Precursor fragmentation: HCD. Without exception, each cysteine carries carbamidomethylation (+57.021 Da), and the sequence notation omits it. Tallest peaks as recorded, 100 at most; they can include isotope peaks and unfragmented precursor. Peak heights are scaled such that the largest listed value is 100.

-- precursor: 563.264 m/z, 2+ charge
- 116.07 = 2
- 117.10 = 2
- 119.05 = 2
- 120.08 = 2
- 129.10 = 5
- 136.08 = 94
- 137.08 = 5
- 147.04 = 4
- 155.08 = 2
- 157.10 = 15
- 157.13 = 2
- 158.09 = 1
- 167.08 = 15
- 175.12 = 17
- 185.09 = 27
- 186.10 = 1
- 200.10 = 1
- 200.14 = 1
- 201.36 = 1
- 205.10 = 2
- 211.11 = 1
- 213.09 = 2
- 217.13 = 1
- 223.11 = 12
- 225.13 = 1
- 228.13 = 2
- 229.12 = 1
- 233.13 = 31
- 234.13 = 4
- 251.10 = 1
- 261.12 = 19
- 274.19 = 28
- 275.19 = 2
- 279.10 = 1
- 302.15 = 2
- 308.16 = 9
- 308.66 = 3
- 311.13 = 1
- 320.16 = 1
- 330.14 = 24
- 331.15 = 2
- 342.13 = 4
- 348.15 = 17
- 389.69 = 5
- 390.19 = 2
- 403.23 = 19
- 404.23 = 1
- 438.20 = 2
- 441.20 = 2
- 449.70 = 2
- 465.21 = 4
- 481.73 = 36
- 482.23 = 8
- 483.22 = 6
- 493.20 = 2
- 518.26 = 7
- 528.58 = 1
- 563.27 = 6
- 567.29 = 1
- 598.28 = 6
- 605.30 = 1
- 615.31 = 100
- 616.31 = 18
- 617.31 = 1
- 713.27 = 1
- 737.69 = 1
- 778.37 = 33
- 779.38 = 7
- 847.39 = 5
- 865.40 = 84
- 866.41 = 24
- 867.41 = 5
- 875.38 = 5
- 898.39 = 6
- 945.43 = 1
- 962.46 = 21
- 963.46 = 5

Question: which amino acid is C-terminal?
Arginine [R].

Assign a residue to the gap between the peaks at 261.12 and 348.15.
Spacing 87.03 -> serine (S), residue mass 87.03.

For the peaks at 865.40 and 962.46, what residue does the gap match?
Spacing 97.06 -> proline (P), residue mass 97.05.

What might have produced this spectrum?
YPSYPDEVR - very strong

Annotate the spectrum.
m/z 136.08: imm Y
m/z 137.08: imm Y isotope
m/z 157.10: internal PS-CO
m/z 158.09: y1-NH3
m/z 167.08: internal PS-H2O
m/z 175.12: y1
m/z 185.09: internal PS
m/z 186.10: internal PS isotope
m/z 213.09: internal PD
m/z 223.11: internal SY-CO
m/z 233.13: a2
m/z 234.13: a2 isotope
m/z 251.10: internal SY
m/z 261.12: b2
m/z 274.19: y2
m/z 275.19: y2 isotope
m/z 308.16: y5 2+
m/z 308.66: y5 2+ isotope
m/z 320.16: a3
m/z 330.14: b3-H2O
m/z 331.15: b3-H2O isotope
m/z 342.13: internal PDE
m/z 348.15: b3
m/z 389.69: y6 2+
m/z 390.19: y6 2+ isotope
m/z 403.23: y3
m/z 404.23: y3 isotope
m/z 441.20: internal PDEV
m/z 481.73: y8 2+
m/z 482.23: y8 2+ isotope
m/z 493.20: b4-H2O
m/z 518.26: y4
m/z 563.27: p 2+
m/z 598.28: y5-NH3
m/z 615.31: y5
m/z 616.31: y5 isotope
m/z 617.31: y5 2nd isotope
m/z 778.37: y6
m/z 779.38: y6 isotope
m/z 847.39: y7-H2O
m/z 865.40: y7
m/z 866.41: y7 isotope
m/z 867.41: y7 2nd isotope
m/z 945.43: y8-NH3
m/z 962.46: y8
m/z 963.46: y8 isotope

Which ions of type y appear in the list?
y1, y2, y3, y4, y5, y6, y7 and y8.

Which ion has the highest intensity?
Assignment for m/z 615.31: y5, i.e. the last 5 residues (PDEVR), charge 1+.

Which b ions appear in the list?
b2 and b3.

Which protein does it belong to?
Arylsulfatase A (ARSA, P15289), residues 376 to 384.